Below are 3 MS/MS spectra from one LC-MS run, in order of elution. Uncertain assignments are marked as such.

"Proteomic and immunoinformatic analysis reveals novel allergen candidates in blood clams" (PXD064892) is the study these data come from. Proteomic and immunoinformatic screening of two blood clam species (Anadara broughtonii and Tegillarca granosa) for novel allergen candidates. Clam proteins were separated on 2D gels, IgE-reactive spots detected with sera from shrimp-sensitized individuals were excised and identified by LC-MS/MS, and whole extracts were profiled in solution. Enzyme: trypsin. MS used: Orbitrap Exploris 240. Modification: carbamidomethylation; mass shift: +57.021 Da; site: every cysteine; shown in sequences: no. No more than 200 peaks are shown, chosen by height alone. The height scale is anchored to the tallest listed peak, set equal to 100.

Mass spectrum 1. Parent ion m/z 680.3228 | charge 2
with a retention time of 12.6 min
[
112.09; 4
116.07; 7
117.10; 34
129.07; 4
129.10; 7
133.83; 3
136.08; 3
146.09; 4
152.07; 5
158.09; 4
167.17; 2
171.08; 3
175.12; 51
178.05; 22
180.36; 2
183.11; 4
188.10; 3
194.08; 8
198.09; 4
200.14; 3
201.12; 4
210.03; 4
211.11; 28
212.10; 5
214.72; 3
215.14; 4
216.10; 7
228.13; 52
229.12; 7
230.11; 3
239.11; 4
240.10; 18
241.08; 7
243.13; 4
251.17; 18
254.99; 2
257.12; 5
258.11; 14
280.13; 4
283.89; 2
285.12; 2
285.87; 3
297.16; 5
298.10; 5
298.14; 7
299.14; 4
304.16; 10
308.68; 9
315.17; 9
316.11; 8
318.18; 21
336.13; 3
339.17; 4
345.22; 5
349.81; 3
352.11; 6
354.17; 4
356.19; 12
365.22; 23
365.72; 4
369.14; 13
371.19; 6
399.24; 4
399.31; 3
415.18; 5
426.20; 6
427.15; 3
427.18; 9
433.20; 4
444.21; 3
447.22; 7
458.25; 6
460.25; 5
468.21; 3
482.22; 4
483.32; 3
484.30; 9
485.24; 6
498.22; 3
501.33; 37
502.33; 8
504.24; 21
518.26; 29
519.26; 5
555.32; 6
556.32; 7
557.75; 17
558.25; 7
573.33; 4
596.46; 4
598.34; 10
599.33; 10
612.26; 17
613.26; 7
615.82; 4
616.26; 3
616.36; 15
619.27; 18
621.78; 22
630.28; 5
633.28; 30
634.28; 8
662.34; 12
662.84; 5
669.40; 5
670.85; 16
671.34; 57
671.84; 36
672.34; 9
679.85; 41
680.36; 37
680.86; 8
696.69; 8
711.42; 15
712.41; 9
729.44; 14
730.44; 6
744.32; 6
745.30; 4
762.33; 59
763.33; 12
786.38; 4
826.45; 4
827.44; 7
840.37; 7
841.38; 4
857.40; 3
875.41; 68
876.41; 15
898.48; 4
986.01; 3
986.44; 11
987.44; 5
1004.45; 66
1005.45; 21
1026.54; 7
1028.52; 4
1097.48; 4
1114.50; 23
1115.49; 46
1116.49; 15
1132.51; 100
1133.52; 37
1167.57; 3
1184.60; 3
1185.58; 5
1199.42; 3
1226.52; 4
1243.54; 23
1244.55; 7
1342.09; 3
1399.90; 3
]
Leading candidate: VQQELEDAEE(+14.02)R
Probability correct: 0.40
Lower-ranked matches: VQQELEDAE(+14.02)ER 0.25; VQQELE(+14.02)DAEER 0.15; VQQELED(+14.02)AEER 0.05
Assignments for the leading candidate: y1 +R at 175.12; y2 +E(+14.02) at 318.18; y3 +E at 447.22; y4 +A at 518.26; y5 +D at 633.28; y6 +E at 762.33; y7 +L at 875.41; y8 +E at 1004.45; y9 +Q at 1132.51; b2 +VQ at 228.13; b3 +Q at 356.19; b4 +E at 485.24; y1-NH3 at 158.09; y5-NH3 at 616.26; y6-H2O at 744.32; y6-NH3 at 745.30; y7-H2O at 857.40; y8-H2O at 986.44; y9-H2O at 1114.50; y9-NH3 at 1115.49; y9-H2O++ at 557.75; y10-NH3 at 1243.54; y10-H2O++ at 621.78; b2-NH3 at 211.11; b3-NH3 at 339.17; b4-NH3 at 468.21; a2 at 200.14; int. EL-CO at 215.14; int. QE-CO at 230.11; int. QE-H2O at 240.10; int. EL at 243.13; int. QQ at 257.12; int. QE at 258.11; int. EDA-H2O at 298.10; int. EDA at 316.11; int. QEL at 371.19; Imm-R-NH3 at 112.09; y4 13C at 519.26; y9-H2O++ 13C at 558.25; y5 13C at 634.28; y6 13C at 763.33; y7 13C at 876.41; y8-H2O 13C at 987.44; y8 13C at 1005.45; y9-NH3 13C at 1116.49; y9 13C at 1133.52; y10-NH3 13C at 1244.55

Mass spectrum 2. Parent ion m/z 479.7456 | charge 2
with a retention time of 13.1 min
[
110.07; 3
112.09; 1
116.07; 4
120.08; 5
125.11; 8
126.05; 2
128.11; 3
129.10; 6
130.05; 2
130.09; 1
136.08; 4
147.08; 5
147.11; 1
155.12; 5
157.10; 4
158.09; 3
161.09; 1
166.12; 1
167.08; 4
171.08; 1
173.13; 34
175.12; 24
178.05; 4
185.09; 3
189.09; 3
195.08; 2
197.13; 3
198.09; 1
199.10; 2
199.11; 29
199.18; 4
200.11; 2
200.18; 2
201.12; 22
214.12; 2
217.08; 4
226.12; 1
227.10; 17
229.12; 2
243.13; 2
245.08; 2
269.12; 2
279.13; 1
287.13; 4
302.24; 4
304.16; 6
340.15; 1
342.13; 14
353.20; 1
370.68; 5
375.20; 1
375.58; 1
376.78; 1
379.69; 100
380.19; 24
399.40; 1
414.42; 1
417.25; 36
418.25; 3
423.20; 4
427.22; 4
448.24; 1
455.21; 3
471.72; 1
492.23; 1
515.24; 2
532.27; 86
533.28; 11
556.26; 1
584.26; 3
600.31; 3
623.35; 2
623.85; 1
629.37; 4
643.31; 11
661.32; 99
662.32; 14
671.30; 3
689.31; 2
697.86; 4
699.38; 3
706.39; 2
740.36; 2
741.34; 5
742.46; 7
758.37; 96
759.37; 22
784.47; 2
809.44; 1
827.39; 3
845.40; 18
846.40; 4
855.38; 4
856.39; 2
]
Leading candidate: unassigned

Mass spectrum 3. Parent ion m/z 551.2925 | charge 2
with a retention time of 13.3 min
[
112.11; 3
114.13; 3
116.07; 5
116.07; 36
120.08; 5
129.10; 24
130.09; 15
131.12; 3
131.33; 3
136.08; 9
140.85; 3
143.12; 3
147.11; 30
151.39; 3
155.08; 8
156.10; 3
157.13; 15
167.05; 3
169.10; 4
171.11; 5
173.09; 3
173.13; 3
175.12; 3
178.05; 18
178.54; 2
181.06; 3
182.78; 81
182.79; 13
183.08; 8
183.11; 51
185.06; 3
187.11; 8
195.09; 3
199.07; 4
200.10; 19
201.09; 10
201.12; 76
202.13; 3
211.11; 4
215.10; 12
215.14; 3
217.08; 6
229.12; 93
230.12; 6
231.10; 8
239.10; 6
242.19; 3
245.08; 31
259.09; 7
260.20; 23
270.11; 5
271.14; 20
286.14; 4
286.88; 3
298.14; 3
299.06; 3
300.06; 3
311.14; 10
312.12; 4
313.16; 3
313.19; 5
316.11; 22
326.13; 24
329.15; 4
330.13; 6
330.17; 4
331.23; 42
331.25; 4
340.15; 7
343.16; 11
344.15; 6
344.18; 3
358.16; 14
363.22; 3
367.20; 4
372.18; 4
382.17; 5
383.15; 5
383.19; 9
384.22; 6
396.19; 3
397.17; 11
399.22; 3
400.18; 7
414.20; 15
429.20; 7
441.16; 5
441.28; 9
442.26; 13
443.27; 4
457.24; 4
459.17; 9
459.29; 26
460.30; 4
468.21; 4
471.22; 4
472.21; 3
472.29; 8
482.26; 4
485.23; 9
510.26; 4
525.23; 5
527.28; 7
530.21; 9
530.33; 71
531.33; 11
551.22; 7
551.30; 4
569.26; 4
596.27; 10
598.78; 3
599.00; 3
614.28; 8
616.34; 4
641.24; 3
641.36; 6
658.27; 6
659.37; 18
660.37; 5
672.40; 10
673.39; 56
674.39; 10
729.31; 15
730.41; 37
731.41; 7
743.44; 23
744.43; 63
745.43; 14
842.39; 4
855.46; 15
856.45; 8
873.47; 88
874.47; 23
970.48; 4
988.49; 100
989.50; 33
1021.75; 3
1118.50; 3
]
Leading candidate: LDEAE(+14.02)AQALK
Probability correct: 0.80
Lower-ranked matches: LDE(+14.02)AEAQALK 0.05
Assignments for the leading candidate: y1 +K at 147.11; y2 +L at 260.20; y3 +A at 331.23; y4 +Q at 459.29; y5 +A at 530.33; y6 +E(+14.02) at 673.39; y7 +A at 744.43; y8 +E at 873.47; y9 +D at 988.49; b2 +LD at 229.12; b3 +E at 358.16; b4 +A at 429.20; b8 at 842.39; y1-H2O at 129.10; y1-NH3 at 130.09; y2-H2O at 242.19; y4-H2O at 441.28; y4-NH3 at 442.26; y8-H2O at 855.46; y9-H2O at 970.48; b2-H2O at 211.11; b3-H2O at 340.15; a2 at 201.12; a3 at 330.17; int. EA-CO at 173.09; int. EA-H2O at 183.08; int. AE(+14.02)-CO at 187.11; int. AQ at 200.10; int. EA at 201.09; int. AE(+14.02) at 215.10; int. DE-CO at 217.08; int. DE at 245.08; int. AQA at 271.14; int. AE(+14.02)A at 286.14; int. QAL at 313.19; int. DEA at 316.11; int. EAE(+14.02)-H2O at 326.13; int. E(+14.02)AQ at 343.16; int. EAE(+14.02) at 344.15; int. AQAL at 384.22; int. AE(+14.02)AQ at 414.20; int. DEAE(+14.02) at 459.17; a2 13C at 202.13; b2 13C at 230.12; y4-NH3 13C at 443.27; y4 13C at 460.30; y5 13C at 531.33; y6 13C at 674.39; y7 13C at 745.43; y8 13C at 874.47; y9 13C at 989.50